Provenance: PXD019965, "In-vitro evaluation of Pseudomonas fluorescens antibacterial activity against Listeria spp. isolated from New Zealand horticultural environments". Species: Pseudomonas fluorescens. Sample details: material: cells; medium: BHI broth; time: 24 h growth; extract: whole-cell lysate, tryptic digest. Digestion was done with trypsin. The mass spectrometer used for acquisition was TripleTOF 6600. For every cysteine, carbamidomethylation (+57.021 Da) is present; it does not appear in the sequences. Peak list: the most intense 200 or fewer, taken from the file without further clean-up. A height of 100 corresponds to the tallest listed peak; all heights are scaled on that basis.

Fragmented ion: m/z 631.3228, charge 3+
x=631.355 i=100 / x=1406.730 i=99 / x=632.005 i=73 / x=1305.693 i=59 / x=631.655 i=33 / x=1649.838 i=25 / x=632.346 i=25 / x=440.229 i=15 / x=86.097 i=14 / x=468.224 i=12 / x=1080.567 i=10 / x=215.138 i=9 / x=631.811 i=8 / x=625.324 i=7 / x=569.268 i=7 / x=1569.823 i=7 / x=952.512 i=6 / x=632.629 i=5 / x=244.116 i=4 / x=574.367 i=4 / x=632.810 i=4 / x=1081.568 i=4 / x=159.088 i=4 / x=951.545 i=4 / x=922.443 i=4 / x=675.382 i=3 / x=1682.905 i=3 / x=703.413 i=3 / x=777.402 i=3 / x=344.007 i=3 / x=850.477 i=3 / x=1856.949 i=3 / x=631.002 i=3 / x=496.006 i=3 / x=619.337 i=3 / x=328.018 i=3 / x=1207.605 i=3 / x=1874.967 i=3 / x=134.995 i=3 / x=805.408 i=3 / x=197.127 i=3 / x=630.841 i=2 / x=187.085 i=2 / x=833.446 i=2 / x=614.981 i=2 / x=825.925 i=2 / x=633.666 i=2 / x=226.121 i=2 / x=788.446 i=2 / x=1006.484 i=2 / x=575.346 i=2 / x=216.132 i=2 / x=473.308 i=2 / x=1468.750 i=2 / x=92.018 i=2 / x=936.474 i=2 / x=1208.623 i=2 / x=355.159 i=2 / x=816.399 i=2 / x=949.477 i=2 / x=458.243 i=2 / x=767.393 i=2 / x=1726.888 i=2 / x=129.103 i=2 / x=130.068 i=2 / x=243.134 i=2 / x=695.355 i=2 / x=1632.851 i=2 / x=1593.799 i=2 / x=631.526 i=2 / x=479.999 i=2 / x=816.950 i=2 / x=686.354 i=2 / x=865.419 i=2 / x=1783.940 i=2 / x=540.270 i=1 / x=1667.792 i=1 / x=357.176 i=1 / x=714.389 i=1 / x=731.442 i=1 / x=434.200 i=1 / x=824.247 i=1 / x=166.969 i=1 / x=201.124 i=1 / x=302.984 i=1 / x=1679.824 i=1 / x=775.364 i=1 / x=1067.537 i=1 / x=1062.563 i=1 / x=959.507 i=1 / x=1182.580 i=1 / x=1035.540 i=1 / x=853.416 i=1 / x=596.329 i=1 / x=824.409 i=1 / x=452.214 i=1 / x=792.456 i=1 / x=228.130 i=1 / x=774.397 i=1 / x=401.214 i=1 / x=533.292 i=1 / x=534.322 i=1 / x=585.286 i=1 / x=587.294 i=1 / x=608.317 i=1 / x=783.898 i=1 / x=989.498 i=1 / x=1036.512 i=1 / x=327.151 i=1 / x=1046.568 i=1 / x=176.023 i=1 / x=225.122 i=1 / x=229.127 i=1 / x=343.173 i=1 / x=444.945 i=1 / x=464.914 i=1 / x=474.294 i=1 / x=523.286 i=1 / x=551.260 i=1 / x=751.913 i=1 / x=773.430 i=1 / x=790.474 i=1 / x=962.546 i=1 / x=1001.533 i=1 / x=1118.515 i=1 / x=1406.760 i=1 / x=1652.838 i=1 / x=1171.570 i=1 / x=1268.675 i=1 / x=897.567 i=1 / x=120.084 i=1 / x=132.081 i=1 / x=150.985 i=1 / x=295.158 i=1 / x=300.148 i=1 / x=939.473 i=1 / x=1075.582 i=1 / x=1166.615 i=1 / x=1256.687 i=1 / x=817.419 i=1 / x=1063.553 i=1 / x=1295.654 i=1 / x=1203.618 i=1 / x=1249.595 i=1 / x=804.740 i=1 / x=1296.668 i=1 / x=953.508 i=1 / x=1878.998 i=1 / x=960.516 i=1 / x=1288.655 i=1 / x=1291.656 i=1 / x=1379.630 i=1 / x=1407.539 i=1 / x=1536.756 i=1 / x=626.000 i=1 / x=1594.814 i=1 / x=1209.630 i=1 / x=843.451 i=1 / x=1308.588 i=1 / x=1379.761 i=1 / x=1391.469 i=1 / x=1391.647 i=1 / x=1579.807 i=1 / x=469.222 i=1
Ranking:
#1 ELGWTPQETFETGIRK (prob. 0.99)
Modified residues: none; Chemical formula: C85H130N22O27; Error: -0.5 ppm; Share of listed intensity explained: 38%; Backbone bonds with an ion: 9 of 15; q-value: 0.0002; From protein: dTDP-glucose 4,6-dehydratase (BK673_25165, A0A423NZ18); Residues: 308-323; Taxon: Pseudomonas fluorescens
Explained peaks: 574.367 y5; 703.413 y6; 850.477 y7; 951.545 y8; 1080.567 y9; 1208.623 y10; 1305.693 y11; 1406.730 y12; 1649.838 y14; 243.134 b2; 587.294 b5; 129.103 y1-H2O; 833.446 y7-NH3; 1062.563 y9-H2O; 1063.553 y9-NH3; 1288.655 y11-NH3; 695.355 y12-NH3++; 816.399 y14-H2O++; 225.122 b2-H2O; 468.224 b4-H2O; 569.268 b5-H2O; 215.138 a2; 625.324 prec-H2O+++; 226.121 internal PQ; 355.159 internal PQE; 458.243 internal LGWT; 86.097 imm. L/I; 469.222 b4-H2O M+1; 1081.568 y9 M+1; 1209.630 y10 M+1